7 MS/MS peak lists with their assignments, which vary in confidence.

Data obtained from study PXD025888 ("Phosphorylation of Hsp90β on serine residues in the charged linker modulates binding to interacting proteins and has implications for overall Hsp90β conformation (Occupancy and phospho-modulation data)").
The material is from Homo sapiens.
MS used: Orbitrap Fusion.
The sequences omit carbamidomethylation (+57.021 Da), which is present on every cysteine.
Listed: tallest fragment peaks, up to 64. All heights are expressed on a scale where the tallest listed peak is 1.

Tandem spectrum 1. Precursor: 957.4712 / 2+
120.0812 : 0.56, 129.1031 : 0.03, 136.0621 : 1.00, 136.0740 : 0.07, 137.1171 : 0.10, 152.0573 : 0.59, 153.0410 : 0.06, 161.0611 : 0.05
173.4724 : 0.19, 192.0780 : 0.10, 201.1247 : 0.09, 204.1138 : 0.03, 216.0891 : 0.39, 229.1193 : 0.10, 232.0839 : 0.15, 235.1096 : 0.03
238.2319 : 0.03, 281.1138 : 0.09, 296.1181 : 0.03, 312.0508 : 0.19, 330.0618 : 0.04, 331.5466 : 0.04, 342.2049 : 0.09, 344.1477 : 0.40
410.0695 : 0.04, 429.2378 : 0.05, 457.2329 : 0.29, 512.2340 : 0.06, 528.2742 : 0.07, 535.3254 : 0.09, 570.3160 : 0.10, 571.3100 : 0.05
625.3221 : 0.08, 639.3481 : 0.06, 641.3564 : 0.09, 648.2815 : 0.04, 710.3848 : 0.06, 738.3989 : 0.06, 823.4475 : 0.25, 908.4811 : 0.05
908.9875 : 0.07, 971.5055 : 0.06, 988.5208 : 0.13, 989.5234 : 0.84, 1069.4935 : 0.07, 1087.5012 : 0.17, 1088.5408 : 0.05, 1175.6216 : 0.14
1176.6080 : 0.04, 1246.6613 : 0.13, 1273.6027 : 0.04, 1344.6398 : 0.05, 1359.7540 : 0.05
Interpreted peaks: y1-H2O (137.1171), a2 (201.1247), b2 (229.1193), internal-LDL (342.2049), b3 (344.1477), a4 (429.2378), b4 (457.2329), b5 (570.3160), b5 isotope (571.3100), b6 (641.3564), b7-H2O (710.3848), y8 (823.4475), p-H3PO4^2+ (908.4811), p-H3PO4^2+ isotope (908.9875), y10-H3PO4 (989.5234), y10-H2O (1069.4935), y10 (1087.5012), y12-H3PO4 (1175.6216), y12-H3PO4 isotope (1176.6080), y13-H3PO4 (1246.6613), y12 (1273.6027), y13 (1344.6398), y14-H3PO4 (1359.7540)
Rank 1: DLDLLASVPS(+79.97)PSSSGSR(+10.01)K(+8.01) (0.95)
Modifications: phosphorylation on S10, a heavy SILAC label on R17 and a heavy SILAC label on K18 | Mass error: +0.9 ppm | Bond coverage: 7 of 17 | Protein match: Stromal membrane-associated protein 2 (SMAP2, Q8WU79) | Protein positions: 210-227

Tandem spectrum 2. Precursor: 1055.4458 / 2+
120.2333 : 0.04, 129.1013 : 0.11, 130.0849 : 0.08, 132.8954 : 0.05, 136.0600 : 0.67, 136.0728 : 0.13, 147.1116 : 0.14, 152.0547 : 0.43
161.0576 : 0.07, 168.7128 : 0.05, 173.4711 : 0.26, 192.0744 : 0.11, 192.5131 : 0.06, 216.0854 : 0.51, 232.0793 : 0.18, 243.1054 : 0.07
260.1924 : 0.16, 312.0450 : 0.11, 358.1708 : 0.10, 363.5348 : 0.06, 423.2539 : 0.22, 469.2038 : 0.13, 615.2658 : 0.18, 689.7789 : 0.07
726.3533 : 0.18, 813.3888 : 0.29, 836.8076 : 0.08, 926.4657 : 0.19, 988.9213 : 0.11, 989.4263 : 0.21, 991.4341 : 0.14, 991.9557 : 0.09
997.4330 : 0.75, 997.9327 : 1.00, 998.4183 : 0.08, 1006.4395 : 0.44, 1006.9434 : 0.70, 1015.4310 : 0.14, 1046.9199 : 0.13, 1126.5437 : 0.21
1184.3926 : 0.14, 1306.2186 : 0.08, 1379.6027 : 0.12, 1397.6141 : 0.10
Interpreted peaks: y1-H2O (129.1013), y1-NH3 (130.0849), Y immonium (136.0728), y1 (147.1116), y2 (260.1924), b3 (358.1708), y3 (423.2539), b4-NH3 (469.2038), b5 (615.2658), y6 (726.3533), y7 (813.3888), y8 (926.4657), p-H3PO4^2+ (1006.4395), p-H3PO4^2+ isotope (1006.9434), p-NH3^2+ (1046.9199), y10 (1126.5437), b10 (1184.3926), y13-H3PO4 (1397.6141)
Rank 1: KDNQESS(+79.97)DAELSSSEYIK (0.55); else KDNQES(+79.97)SDAELSSSEYIK (0.40)
Protein match: Chromosome alignment-maintaining phosphoprotein 1 (CHAMP1, Q96JM3) | Protein positions: 621-638

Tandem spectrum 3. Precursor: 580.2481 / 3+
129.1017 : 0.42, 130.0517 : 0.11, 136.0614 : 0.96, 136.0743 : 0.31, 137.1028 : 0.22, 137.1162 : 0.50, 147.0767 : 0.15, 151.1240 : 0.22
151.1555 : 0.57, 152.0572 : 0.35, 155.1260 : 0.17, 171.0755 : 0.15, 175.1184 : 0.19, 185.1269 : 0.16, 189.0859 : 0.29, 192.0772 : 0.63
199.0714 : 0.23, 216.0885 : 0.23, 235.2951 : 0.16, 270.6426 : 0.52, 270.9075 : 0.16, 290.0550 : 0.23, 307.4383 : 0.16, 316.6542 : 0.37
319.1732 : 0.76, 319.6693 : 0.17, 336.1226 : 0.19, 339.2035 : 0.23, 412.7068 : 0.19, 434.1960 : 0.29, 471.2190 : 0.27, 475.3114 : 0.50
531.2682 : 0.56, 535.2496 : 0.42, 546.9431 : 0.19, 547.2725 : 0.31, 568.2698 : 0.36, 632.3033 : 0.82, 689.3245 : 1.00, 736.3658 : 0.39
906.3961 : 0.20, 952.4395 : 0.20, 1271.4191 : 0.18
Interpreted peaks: y1 (175.1184), y6^2+ (316.6542), y3 (319.1732), y4 (434.1960), b5-H3PO4 (471.2190), y5 (535.2496), b6-H3PO4 (568.2698), y6 (632.3033), y7 (689.3245), b8-H3PO4 (736.3658), b10-H3PO4 (952.4395)
Rank 1: KDTGS(+79.97)PPASEGPTDGSR (0.90); else KDT(+79.97)GSPPASEGPTDGSR (0.05)
Modifications: phosphorylation on S5 | Mass error: +1.0 ppm | Bond coverage: 6 of 16 | Protein match: KICSTOR complex protein ITFG2 (ITFG2, Q969R8) | Protein positions: 216-232

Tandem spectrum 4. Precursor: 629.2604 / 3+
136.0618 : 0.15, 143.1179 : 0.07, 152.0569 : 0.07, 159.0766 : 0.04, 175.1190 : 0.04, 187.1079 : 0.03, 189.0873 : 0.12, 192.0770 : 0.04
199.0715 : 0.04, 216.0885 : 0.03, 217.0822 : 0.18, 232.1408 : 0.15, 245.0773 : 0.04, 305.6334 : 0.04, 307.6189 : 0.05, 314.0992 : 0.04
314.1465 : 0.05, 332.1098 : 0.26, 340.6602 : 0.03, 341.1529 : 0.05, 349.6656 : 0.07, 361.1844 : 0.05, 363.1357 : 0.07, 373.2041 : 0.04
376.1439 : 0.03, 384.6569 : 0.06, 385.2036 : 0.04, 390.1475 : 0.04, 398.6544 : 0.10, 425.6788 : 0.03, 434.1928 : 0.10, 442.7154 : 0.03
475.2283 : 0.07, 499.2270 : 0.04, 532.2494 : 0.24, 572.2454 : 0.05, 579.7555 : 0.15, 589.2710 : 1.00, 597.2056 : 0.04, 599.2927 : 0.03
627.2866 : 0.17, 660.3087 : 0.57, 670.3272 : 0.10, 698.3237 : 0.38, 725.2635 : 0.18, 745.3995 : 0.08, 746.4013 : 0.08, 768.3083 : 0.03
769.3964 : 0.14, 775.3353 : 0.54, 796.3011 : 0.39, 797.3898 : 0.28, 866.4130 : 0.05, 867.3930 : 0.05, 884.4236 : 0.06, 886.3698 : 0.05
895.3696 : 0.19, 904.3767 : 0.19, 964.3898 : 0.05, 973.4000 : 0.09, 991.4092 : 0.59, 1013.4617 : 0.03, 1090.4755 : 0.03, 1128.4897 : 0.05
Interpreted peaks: y1 (175.1190), internal-VS (187.1079), internal-SE-CO (189.0873), internal-SE-H2O (199.0715), internal-SE (217.0822), y2 (232.1408), internal-ED (245.0773), internal-SED-H2O (314.0992), b6-H3PO4^2+ (314.1465), internal-SED (332.1098), b7-H3PO4^2+ (349.6656), y3 (361.1844), b6^2+ (363.1357), b7^2+ (398.6544), b9-H3PO4^2+ (442.7154), y4 (475.2283), b5-H3PO4 (499.2270), y5 (532.2494), y6-NH3 (572.2454), y6 (589.2710), b5 (597.2056), b6-H3PO4 (627.2866), y7 (660.3087), b7-H3PO4 (698.3237), b6 (725.2635), a7 (768.3083), y8 (775.3353), b7 (796.3011), b8-H3PO4 (797.3898), b9-H3PO4 (884.4236), y9-H2O (886.3698), b8 (895.3696), y9 (904.3767), b9-H2O (964.3898), y10-H2O (973.4000), y10 (991.4092), b10-H3PO4 (1013.4617), y11 (1090.4755), b11-H3PO4 (1128.4897)
Rank 1: SDS(+79.97)RAQAVSEDAGGNEGR (0.55); else S(+79.97)DSRAQAVSEDAGGNEGR (0.45)
Protein match: Eukaryotic translation initiation factor 3 subunit B (EIF3B, P55884) | Protein positions: 117-134

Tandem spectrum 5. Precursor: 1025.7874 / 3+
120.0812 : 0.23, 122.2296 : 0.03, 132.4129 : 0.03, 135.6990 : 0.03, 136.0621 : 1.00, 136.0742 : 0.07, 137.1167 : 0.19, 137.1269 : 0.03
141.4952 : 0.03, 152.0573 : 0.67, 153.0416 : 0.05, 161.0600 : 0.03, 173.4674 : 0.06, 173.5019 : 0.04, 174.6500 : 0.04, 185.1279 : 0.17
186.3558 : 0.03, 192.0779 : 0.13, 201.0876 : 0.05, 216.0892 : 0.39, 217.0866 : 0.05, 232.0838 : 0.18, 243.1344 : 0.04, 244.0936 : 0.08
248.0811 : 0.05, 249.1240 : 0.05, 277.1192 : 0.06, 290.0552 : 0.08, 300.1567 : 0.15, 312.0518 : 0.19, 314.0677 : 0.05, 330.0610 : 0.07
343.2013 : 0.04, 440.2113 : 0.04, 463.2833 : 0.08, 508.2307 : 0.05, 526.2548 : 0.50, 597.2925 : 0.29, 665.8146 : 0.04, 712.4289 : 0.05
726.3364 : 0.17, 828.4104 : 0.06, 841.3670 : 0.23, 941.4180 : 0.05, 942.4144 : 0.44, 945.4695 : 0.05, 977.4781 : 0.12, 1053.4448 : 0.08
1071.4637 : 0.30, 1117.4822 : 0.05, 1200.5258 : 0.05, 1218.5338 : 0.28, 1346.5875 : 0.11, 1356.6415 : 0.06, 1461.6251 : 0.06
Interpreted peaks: -
Rank 1: none found

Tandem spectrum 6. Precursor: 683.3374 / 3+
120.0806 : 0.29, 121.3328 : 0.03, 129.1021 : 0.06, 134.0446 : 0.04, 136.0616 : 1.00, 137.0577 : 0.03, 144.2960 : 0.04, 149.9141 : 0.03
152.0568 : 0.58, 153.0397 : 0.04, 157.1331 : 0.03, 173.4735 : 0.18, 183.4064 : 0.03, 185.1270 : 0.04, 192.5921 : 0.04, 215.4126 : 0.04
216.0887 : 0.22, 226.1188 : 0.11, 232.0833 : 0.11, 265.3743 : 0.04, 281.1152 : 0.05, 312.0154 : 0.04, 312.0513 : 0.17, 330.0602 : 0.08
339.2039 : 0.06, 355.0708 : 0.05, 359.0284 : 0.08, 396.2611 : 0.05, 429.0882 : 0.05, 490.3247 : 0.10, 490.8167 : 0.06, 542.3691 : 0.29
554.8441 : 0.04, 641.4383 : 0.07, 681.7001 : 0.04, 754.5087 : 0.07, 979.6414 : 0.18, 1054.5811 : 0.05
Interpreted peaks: -
Rank 1: none found

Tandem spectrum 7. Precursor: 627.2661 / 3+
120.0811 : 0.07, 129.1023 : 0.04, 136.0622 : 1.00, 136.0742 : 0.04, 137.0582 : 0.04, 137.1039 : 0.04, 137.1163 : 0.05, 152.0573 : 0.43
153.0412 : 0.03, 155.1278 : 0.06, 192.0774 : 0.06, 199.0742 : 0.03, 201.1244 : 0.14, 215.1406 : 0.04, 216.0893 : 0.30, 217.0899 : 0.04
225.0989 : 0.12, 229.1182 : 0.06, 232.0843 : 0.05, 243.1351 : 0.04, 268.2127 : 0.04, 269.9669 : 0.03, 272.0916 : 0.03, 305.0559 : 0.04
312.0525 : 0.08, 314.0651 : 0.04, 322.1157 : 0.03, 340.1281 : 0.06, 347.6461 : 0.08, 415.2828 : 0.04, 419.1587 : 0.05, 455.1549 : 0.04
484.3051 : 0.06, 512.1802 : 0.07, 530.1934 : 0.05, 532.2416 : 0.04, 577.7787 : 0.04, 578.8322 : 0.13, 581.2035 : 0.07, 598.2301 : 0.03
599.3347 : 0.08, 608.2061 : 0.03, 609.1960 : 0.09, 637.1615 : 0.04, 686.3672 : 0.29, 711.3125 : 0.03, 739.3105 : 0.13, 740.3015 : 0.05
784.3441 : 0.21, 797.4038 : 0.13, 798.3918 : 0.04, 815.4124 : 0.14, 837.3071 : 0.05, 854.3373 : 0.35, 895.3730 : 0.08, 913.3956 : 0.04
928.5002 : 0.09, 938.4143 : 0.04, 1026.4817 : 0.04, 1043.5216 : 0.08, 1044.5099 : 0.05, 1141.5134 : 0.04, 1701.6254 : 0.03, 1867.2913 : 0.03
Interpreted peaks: F immonium (120.0811), y1-H2O (137.1163), y1 (155.1278), internal-ID-CO (201.1244), internal-LE-CO (215.1406), b2 (225.0989), internal-ID (229.1182), internal-LE (243.1351), y2 (268.2127), b3-H2O (322.1157), b3 (340.1281), y3 (415.2828), b8-NH3^2+ (419.1587), b4 (455.1549), y4-H3PO4 (484.3051), b5 (512.1802), y5-H3PO4 (599.3347), b6-H2O (608.2061), b6-NH3 (609.1960), y6-H3PO4 (686.3672), a7 (711.3125), b7 (739.3105), b7 isotope (740.3015), y6 (784.3441), y7-H3PO4 (815.4124), b8-NH3 (837.3071), b8 (854.3373), y7-H2O (895.3730), y7 (913.3956), y8-H3PO4 (928.5002), y8 (1026.4817), y9-H3PO4 (1043.5216), y9-H3PO4 isotope (1044.5099), y9 (1141.5134)
Rank 1: SHDDGNIDLESDS(+79.97)FLK(+8.01) (0.95)
Modifications: phosphorylation on S13 and a heavy SILAC label on K16 | Mass error: +0.0 ppm | Bond coverage: 11 of 15 | Protein match: Protein SON (SON, P18583) | Protein positions: 142-157